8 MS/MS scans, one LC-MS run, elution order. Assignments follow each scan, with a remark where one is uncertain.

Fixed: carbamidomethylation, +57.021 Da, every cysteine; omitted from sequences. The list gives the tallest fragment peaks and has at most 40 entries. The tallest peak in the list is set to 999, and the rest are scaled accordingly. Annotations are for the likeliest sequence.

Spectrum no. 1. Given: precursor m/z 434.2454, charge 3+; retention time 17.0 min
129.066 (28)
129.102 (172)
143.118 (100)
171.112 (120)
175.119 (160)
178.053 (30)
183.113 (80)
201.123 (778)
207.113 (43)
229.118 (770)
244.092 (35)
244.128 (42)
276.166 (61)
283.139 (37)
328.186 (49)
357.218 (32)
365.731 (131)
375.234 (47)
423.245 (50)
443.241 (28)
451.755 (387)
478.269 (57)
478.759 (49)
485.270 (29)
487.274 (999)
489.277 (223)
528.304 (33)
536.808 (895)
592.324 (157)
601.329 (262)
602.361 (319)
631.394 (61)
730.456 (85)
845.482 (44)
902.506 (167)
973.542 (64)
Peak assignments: 175.119 (y1) | 276.166 (y2) | 375.234 (y3) | 489.277 (y4) | 602.361 (y5) | 730.456 (y6) | 365.731 (y6^2) | 845.482 (y7) | 423.245 (y7^2) | 902.506 (y8) | 451.755 (y8^2) | 973.542 (y9) | 487.274 (y9^2) | 536.808 (y10^2) | 601.329 (y11^2) | 229.118 (b2) | 328.186 (b3) | 443.241 (y8-17^2) | 478.269 (y9-18^2) | 478.759 (y9-17^2) | 592.324 (y11-18^2) | 201.123 (a2) | 129.066 (int. AG) | 143.118 (int. VA-28) | 171.112 (int. VA) | 244.092 (int. AGD) | 244.128 (int. DK)
Leading candidate: VEVAGDKLNVTR 99%
Molecular formula: C55H97N17O19
Share of listed intensity explained: 92%
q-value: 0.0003
Observed mass: 1299.714 Da

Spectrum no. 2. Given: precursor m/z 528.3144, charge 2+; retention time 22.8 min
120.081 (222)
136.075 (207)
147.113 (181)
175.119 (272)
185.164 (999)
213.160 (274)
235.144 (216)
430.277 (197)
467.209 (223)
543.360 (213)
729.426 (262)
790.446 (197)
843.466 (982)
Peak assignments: 175.119 (y1) | 430.277 (y4) | 543.360 (y5) | 729.426 (y7) | 843.466 (y8) | 213.160 (b2) | 185.164 (a2)
Leading candidate: LVNGELAALR 99%
Molecular formula: C46H82N14O14
Share of listed intensity explained: 72%
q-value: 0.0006
Observed mass: 1054.614 Da

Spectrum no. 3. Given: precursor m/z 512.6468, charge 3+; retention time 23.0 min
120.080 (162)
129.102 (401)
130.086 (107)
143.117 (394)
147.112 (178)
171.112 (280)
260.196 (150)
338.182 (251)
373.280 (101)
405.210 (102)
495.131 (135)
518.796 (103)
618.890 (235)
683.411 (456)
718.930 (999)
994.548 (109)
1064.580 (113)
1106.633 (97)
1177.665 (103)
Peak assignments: 147.112 (y1) | 260.196 (y2) | 373.280 (y3) | 618.890 (y11^2) | 683.411 (y12^2) | 718.930 (y13^2) | 171.112 (b2) | 129.102 (y1-18) | 130.086 (y1-17) | 143.117 (a2)
Leading candidate: VAEVRPQVNGIILK 90%
Molecular formula: C69H122N20O19
Share of listed intensity explained: 74%
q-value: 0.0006
Observed mass: 1534.919 Da

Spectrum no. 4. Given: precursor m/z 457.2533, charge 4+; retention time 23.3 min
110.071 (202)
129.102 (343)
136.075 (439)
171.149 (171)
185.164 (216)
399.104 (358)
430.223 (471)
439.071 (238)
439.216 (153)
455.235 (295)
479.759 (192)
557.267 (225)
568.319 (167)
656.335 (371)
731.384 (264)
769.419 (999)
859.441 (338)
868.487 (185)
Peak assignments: 455.235 (y4) | 568.319 (y5) | 731.384 (y6) | 859.441 (y8) | 430.223 (y8^2) | 479.759 (y9^2) | 769.419 (b7) | 868.487 (b8) | 129.102 (y1-18) | 185.164 (a2) | 110.071 (H immonium) | 136.075 (Y immonium)
Leading candidate: LVRVEGDVVGAYLHGNK 90%
Molecular formula: C81H132N24O24
Share of listed intensity explained: 73%
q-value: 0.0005
Observed mass: 1824.984 Da

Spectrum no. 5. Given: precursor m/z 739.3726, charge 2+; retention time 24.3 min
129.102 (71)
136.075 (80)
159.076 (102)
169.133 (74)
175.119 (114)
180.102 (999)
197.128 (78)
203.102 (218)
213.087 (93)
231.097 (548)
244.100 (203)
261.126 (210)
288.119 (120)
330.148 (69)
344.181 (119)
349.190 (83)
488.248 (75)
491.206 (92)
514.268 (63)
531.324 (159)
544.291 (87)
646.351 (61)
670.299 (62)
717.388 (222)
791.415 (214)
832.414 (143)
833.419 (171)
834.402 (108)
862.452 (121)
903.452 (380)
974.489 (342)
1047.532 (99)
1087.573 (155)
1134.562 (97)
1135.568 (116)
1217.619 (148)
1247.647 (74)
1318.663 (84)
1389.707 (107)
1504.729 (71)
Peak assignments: 349.190 (y3) | 791.415 (y7) | 862.452 (y8) | 1047.532 (y10) | 1134.562 (y11) | 1247.647 (y12) | 231.097 (b2) | 344.181 (b3) | 129.102 (y1-18) | 261.126 (y2-17) | 213.087 (b2-18) | 670.299 (b7-17) | 203.102 (a2) | 330.148 (int. PTM) | 514.268 (int. PTMIA) | 1135.568 (y11 13C)
Leading candidate: TELSANAPTMIAMK 90%
Molecular formula: C62H108N16O21S2
Share of listed intensity explained: 35%
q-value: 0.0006
Observed mass: 1476.731 Da

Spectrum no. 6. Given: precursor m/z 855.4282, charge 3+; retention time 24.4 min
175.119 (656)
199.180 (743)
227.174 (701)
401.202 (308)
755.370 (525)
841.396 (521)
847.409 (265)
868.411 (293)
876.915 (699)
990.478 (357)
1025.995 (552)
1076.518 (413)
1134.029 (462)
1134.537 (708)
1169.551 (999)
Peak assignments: 175.119 (y1) | 755.370 (y12^2) | 841.396 (y14^2) | 876.915 (y15^2) | 990.478 (y17^2) | 1025.995 (y18^2) | 1076.518 (y19^2) | 1134.029 (y20^2) | 1169.551 (y21^2) | 227.174 (b2) | 199.180 (a2) | 401.202 (int. LADT) | 1134.537 (y20^2 13C)
Leading candidate: LLADTANLAGDQADELREQIHDR 45% / LLADTANLAGDQADELREQLHDR 45%
Leucine and isoleucine cannot be told apart here.
Observed mass: 2563.263 Da

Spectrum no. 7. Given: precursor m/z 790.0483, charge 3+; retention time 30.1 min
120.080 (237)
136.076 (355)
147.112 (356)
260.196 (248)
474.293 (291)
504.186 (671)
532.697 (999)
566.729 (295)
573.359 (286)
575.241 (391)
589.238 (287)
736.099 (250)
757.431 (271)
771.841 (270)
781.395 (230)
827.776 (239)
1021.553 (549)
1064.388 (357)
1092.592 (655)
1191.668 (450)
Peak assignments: 147.112 (y1) | 260.196 (y2) | 474.293 (y4) | 573.359 (y5) | 1021.553 (y9) | 1092.592 (y10) | 1191.668 (y11) | 504.186 (b8^2) | 1064.388 (b9) | 532.697 (b9^2) | 589.238 (b10^2) | 136.076 (Y immonium)
Leading candidate: M(ox)CGRDDQQGIVAGDYIVDVLK 90%
Molecular formula: C99H162N28O35S2
Share of listed intensity explained: 72%
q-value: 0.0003
Observed mass: 2367.123 Da

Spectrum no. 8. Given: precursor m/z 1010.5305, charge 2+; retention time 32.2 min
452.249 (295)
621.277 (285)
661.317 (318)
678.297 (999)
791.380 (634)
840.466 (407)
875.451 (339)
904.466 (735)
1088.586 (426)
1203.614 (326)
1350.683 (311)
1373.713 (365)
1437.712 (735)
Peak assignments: 621.277 (y7) | 678.297 (y8) | 791.380 (y9) | 904.466 (y10) | 1088.586 (y12) | 1203.614 (y13) | 1350.683 (y14) | 1437.712 (y15) | 840.466 (y10-64) | 1373.713 (y15-64) | 452.249 (b5-18) | 661.317 (int. PTISFD)
Leading candidate: ASIPTISFDAIIIGGGGAGM(ox)R 90%
Molecular formula: C88H146N24O28S
Share of listed intensity explained: 95%
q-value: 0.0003
Observed mass: 2019.046 Da

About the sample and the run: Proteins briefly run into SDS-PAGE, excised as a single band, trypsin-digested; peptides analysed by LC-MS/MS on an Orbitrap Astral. Proteolytic enzyme: trypsin. MS used: Orbitrap Astral.